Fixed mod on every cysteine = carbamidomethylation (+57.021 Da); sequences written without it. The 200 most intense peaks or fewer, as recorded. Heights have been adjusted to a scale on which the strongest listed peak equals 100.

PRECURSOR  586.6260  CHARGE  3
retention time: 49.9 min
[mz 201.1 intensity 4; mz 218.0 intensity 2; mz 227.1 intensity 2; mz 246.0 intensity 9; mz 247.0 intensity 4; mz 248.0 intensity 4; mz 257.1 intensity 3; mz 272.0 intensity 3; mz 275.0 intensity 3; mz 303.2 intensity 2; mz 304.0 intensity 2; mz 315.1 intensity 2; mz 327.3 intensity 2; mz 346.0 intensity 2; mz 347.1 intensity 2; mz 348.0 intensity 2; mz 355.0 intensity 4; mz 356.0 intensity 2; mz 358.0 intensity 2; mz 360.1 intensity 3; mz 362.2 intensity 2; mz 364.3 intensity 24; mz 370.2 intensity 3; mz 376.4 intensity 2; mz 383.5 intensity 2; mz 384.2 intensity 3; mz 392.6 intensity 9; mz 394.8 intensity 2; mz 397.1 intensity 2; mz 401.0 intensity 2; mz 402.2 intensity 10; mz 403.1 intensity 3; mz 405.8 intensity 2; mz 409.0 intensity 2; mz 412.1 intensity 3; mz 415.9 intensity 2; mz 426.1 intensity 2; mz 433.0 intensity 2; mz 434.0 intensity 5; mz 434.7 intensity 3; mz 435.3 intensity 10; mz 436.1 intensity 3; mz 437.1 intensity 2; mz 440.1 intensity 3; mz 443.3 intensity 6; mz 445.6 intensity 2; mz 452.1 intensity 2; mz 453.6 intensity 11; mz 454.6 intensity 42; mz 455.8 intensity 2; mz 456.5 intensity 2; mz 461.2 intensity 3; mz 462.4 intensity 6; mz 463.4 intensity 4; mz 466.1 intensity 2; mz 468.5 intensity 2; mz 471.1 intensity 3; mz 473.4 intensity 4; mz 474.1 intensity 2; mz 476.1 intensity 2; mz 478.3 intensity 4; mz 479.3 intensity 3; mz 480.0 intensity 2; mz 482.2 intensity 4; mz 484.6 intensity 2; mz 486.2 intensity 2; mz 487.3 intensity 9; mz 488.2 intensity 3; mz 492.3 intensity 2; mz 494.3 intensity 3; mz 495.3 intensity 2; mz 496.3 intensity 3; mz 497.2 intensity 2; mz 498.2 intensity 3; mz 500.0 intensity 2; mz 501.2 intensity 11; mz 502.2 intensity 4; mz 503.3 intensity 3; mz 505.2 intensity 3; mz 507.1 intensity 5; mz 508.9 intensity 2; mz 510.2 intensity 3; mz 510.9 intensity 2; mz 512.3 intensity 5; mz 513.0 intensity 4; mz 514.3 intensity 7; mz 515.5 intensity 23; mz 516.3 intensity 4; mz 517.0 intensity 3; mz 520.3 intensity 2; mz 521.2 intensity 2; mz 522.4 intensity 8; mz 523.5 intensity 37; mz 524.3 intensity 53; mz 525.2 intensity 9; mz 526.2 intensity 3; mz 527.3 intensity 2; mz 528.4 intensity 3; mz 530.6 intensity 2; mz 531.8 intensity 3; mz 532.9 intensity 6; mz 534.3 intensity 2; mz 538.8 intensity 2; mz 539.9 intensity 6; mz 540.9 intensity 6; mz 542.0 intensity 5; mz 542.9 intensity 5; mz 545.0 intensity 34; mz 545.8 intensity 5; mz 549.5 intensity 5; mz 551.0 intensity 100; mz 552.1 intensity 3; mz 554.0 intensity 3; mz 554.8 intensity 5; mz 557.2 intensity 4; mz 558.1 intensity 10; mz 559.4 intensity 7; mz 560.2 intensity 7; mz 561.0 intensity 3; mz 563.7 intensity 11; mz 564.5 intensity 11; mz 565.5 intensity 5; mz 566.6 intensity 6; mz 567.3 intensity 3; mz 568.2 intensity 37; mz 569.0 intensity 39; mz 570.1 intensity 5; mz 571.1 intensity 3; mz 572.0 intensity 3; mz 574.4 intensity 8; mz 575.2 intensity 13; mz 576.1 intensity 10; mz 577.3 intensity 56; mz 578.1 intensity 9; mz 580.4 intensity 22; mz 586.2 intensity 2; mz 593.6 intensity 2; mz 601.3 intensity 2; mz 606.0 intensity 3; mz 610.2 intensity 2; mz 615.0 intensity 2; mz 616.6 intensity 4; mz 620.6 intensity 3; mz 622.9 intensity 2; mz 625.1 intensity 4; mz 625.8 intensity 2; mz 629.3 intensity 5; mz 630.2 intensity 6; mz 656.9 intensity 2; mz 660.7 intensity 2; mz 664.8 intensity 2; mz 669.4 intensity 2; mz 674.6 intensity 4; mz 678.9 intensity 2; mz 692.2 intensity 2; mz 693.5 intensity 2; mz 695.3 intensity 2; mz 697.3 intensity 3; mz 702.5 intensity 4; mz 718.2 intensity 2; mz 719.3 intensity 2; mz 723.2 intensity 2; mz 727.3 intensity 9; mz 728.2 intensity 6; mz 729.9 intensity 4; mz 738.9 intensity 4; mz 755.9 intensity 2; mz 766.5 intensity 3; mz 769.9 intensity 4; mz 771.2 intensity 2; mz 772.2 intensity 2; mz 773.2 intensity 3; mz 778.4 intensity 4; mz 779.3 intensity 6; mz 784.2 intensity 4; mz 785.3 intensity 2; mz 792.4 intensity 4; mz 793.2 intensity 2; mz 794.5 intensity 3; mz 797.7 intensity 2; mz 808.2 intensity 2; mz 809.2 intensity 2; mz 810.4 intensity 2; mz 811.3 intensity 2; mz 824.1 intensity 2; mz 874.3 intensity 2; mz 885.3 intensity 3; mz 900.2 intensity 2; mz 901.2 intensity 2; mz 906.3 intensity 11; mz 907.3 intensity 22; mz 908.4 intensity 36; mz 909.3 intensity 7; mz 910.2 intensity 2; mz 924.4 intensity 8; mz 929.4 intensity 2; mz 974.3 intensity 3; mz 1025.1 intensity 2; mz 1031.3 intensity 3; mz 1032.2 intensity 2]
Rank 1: KPLW[Oxidation]CGDTGPEVVQR (prob. 25%) / KP[Oxidation]LWCGDTGPEVVQR (prob. 20%) / anything else (prob. 55%)
Too few site-determining ions to place the modification firmly.
Labelled peaks, taking the likeliest candidate: y(2) (303.2); y(6)^2+ (364.3); y(7)^2+ (392.6); y(3) (402.2); y(3) isotope (403.1); y(4) or y(9)^2+ (501.2); b(4)-17 (524.3); b(4)-17 isotope (525.2); y(6) (727.3); b(8) (974.3)

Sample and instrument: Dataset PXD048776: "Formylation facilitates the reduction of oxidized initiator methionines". The sample derives from Escherichia coli. Conditions of this sample: method: C18 nanoLC, Orbitrap Fusion Lumos, positive mode, DDA CID. The protease used was trypsin. Fragmentation mode: CID. Low-resolution MS/MS; allow 0.5 m/z on fragment masses.